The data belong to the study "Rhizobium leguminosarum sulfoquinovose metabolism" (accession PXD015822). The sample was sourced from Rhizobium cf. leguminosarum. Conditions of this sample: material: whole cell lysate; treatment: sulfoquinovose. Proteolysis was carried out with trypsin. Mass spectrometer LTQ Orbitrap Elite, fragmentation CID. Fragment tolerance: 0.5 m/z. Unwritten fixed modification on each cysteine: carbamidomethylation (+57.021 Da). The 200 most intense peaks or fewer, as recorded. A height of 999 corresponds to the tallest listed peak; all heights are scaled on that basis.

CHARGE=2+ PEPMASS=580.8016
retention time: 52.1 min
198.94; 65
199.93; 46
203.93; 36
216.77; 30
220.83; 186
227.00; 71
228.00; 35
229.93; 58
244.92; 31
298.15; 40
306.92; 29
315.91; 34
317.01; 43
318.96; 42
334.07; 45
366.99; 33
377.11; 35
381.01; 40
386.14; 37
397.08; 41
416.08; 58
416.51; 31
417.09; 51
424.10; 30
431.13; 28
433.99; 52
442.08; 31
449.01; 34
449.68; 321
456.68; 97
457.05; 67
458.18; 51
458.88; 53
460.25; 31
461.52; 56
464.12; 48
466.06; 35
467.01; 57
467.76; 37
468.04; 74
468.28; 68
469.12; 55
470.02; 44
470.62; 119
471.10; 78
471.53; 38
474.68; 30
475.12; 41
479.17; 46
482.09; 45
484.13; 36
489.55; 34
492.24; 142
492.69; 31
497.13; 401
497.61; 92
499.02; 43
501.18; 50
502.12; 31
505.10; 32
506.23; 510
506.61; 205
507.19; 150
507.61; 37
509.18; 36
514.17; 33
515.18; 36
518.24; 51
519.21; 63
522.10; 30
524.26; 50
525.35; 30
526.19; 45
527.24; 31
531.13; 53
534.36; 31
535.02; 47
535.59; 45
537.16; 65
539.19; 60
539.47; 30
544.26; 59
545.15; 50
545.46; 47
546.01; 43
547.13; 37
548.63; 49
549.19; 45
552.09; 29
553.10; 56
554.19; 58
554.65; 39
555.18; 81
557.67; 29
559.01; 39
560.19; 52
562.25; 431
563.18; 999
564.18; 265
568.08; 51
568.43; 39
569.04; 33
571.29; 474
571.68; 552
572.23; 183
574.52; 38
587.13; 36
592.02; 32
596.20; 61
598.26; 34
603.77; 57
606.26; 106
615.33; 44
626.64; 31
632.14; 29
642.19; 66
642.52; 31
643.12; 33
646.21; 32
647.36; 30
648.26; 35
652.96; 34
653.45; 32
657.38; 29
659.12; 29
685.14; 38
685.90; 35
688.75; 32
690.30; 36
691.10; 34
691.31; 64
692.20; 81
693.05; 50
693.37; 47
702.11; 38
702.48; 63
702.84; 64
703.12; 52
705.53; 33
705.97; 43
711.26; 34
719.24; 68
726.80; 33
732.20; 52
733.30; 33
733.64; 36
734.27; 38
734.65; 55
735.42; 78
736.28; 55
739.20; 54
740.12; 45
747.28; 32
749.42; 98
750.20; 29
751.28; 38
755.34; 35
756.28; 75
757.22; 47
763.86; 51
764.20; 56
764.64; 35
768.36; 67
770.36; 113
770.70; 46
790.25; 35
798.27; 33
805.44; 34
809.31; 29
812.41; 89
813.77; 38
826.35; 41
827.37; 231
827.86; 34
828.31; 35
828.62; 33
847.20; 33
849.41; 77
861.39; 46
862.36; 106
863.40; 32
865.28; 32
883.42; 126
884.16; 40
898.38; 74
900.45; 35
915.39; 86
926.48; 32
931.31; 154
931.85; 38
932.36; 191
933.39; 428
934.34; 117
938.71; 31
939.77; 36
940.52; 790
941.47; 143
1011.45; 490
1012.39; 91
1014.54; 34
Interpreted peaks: 940.52 [b(10)], 571.68 [precursor-H2O++], 506.23 [b(11)++], 1011.45 [b(11)], 827.37 [b(9)], 220.83 [y(2)], 931.31 [y(10)], 941.47 [b(10) isotope], 606.26 [y(7)], 1012.39 [b(11) isotope], 555.18 [b(5)], 756.28 [b(8)], 757.22 [b(8) isotope], 334.07 [y(3)]
First choice: KTPDLSGGAIAM (0.99)
Formula: C49H85N13O17S
Measured neutral mass: 1159.589 Da
Order not shown by the fragments: K1-T2, P3-L5, S6-G8